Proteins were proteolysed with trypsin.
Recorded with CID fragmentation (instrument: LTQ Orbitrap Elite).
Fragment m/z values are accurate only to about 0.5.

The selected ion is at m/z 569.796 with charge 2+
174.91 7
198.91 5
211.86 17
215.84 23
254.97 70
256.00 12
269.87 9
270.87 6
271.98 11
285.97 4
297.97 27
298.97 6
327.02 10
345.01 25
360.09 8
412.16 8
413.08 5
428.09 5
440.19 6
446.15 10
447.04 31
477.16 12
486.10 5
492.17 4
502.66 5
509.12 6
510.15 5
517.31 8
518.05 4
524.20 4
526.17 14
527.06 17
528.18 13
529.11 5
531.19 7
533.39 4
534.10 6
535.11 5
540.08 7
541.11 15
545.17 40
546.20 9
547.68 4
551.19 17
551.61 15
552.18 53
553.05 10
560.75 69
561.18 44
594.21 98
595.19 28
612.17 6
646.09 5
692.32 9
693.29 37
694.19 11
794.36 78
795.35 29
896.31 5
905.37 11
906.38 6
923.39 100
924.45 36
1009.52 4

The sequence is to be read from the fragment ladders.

Precursor: m/z 569.796; charge: 2+; neutral mass: 1137.577 Da.

y ladder from the C-terminus, baseline water + proton = 19.018:
y1 174.91: +155.89 = R
y3 360.09: +185.18 = possibly A + N, or G + K/Q (order not shown)
y4 447.04: +86.95 = S
y5 594.21: +147.17 = F
y6 693.29: +99.08 = V
y7 794.36: +101.07 = T
y8 923.39: +129.03 = E
Gap between the last y ion and the whole peptide (MH+): 215.19 = possibly K/Q + S, or N + T (order not shown)

b ladder, starting at 1.007 for a proton, read from the N-terminus:
b ion 345.01: +344.00 = a gap, not read here
b ion 446.15: +101.14 = T
b ion 545.17: +99.02 = V
b ion 692.32: +147.15 = F

That gives {215.19}ETVFS{185.18}R; these steps do not settle the rest.

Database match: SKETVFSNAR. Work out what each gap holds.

- SK: calculated 215.127, observed 215.19
- NA: calculated 185.080, observed 185.18
Whole peptide: calculated 1137.578 Da, measured 1137.577.

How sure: 99%
Peak labels: 923.39 -> y8, 594.21 -> y5, 794.36 -> y7, 560.75 -> p-18(2+), 545.17 -> b5, 693.29 -> y6, 924.45 -> y8 13C, 447.04 -> y4, 795.35 -> y7 13C, 595.19 -> y5 13C, 345.01 -> b3, 526.17 -> y9(2+), 905.37 -> y8-18, 694.19 -> y6 13C, 446.15 -> b4, 327.02 -> b3-18, 692.32 -> b6, 546.20 -> b5 13C, 360.09 -> y3, 174.91 -> y1, 428.09 -> b4-18, 198.91 -> b2-17